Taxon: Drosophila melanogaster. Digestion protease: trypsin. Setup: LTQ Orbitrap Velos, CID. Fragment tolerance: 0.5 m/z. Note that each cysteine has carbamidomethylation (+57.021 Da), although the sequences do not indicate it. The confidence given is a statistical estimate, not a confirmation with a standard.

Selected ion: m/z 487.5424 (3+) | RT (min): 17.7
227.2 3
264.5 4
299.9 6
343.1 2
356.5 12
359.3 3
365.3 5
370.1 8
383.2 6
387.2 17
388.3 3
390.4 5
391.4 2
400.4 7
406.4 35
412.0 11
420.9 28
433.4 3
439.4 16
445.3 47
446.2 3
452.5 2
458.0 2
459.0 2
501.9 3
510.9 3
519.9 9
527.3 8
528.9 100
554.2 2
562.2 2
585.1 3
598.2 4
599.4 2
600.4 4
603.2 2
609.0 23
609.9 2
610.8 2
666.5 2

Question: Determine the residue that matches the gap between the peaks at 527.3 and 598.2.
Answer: The step is 70.9; alanine (A) has residue mass 71.0 and matches it.

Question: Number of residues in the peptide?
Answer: Number of residues: 12.

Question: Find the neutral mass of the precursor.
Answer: That works out to 1459.605 Da: (m/z − 1.00728) × 3.

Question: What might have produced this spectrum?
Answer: EDCSEELAHNTR [0.99]

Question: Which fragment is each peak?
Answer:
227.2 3 unassigned
264.5 4 unassigned
299.9 6 unassigned
343.1 2 unassigned
356.5 12 y6++
359.3 3 unassigned
365.3 5 unassigned
370.1 8 unassigned
383.2 6 unassigned
387.2 17 b3-H2O+
388.3 3 b3-H2O+ isotope
390.4 5 y3+
391.4 2 y3+ isotope
400.4 7 unassigned
406.4 35 y10+++
412.0 11 y7-H2O++
420.9 28 y7++
433.4 3 unassigned
439.4 16 unassigned
445.3 47 unassigned
446.2 3 unassigned
452.5 2 unassigned
458.0 2 unassigned
459.0 2 unassigned
501.9 3 unassigned
510.9 3 unassigned
519.9 9 y9-H2O++
527.3 8 y4+
528.9 100 y9++
554.2 2 unassigned
562.2 2 unassigned
585.1 3 unassigned
598.2 4 y5+
599.4 2 y5+ isotope
600.4 4 unassigned
603.2 2 unassigned
609.0 23 y10++
609.9 2 unassigned
610.8 2 unassigned
666.5 2 y11++